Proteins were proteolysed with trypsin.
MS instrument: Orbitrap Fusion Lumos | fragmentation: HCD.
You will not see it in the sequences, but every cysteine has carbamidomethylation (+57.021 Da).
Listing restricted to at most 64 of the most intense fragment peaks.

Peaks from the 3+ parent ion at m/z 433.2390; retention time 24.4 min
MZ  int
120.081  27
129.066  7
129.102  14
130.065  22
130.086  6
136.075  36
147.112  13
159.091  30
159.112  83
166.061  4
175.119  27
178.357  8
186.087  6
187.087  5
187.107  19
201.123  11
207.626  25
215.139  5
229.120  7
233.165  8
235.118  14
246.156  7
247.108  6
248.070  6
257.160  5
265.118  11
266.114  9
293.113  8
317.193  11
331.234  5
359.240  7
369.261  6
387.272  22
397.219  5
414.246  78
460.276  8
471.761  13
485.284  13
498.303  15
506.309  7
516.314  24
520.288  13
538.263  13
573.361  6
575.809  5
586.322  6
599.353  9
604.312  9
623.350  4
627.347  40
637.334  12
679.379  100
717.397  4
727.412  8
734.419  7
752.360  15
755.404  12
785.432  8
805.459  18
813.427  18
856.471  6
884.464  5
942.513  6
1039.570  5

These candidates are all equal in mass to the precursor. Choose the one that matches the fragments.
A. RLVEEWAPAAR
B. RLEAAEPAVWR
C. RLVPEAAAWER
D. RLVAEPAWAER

Select A (RLVEEWAPAAR).

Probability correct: 0.99
Peak labels:
159.091 imm(W)
175.119 y1
207.626 y4²⁺
246.156 y2
317.193 y3
369.261 b3
397.219 y4-NH3
414.246 y4
485.284 y5
498.303 b4
599.353 a5
627.347 b5
785.432 a6
813.427 b6
856.471 a7
884.464 b7